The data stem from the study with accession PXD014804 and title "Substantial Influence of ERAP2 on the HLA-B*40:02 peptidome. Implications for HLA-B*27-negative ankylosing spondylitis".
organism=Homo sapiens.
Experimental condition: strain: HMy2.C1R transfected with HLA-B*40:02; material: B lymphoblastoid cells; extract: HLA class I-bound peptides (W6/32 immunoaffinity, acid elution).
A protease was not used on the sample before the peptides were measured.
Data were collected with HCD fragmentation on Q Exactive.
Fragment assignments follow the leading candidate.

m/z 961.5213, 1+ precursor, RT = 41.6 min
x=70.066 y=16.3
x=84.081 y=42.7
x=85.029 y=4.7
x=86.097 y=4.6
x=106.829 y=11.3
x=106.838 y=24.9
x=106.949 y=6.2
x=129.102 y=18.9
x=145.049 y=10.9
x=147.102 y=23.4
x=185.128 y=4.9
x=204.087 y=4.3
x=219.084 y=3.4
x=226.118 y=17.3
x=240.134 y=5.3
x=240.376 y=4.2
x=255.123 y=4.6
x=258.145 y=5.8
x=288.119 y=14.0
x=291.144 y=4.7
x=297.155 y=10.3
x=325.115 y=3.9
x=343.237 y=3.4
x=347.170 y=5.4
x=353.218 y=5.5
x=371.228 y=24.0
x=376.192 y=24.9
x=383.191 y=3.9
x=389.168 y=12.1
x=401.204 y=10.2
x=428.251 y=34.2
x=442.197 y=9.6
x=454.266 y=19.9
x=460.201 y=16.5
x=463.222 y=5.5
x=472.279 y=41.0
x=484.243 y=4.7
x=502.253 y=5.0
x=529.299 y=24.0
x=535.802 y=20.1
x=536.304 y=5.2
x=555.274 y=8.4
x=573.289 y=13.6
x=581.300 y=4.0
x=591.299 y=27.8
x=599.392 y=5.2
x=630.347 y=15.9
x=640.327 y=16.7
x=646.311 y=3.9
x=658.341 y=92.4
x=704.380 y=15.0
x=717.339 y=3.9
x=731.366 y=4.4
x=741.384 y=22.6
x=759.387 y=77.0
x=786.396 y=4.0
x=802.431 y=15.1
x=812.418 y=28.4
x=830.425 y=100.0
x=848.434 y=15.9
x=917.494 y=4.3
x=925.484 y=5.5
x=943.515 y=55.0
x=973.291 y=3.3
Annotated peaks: 84.081: Imm-K-NH3 | 86.097: Imm-L/I | 185.128: y(2)-H2O+ | 258.145: b(2)+ | 288.119: internal-TGE | 343.237: a(3)+ | 371.228: b(3)+ | 389.168: internal-TGET | 401.204: internal-EITG | 454.266: b(4)-H2O+ | 472.279: b(4)+ | 529.299: b(5)+ | 573.289: y(6)-H2O+ | 591.299: y(6)+ | 630.347: a(6)+ | 640.327: b(6)-H2O+ | 658.341: b(6)+ | 704.380: y(7)+ | 741.384: b(7)-H2O+ | 759.387: b(7)+ | 802.431: a(8)+ | 812.418: b(8)-H2O+ | 830.425: b(8)+ | 943.515: prec-H2O+
Best candidate: KEITGETAL 99%
Calculated mass: 960.5128 Da
Share of listed intensity explained: 64%
Protein's organism: Homo sapiens
Stretches of unproven order: K1-E2